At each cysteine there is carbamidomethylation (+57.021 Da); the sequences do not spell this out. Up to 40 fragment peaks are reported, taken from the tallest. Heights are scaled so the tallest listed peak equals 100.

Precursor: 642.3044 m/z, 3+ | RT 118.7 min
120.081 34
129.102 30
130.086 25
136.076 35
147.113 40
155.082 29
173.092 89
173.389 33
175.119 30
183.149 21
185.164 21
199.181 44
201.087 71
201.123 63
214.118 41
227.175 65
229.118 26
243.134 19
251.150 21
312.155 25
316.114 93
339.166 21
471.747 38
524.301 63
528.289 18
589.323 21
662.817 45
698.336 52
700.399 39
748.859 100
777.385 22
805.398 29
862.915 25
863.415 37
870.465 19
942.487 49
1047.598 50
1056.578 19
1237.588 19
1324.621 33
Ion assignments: 748.859 is y13++; 316.114 is b3; 173.092 is a2; 201.087 is b2; 201.123 is internal DI-CO; 698.336 is y12++; 662.817 is y11++; 147.113 is y1; 863.415 is y15++ iso1; 120.081 is Imm-F; 1324.621 is y11; 129.102 is y1-H2O; 805.398 is y14++; 229.118 is internal DI; 862.915 is y15++; 130.086 is y1-NH3; 589.323 is y5; 1237.588 is y10; 243.134 is internal EL
Shortlist:
#1 AEDITASEEDFKAELEK | 0.99
Chemical formula: C82H129N19O34
Theoretical neutral mass: 1923.8949 Da
Error: -1.8 ppm
Matched intensity: 55%
Cleavages seen: 8 of 16
Precursor neutral mass: 1923.891 Da

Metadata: Sample conditions: organism: human gut microbiota; material: fecal microbes (stool). Proteins were proteolysed with trypsin. Spectra were recorded on Orbitrap Fusion using HCD fragmentation.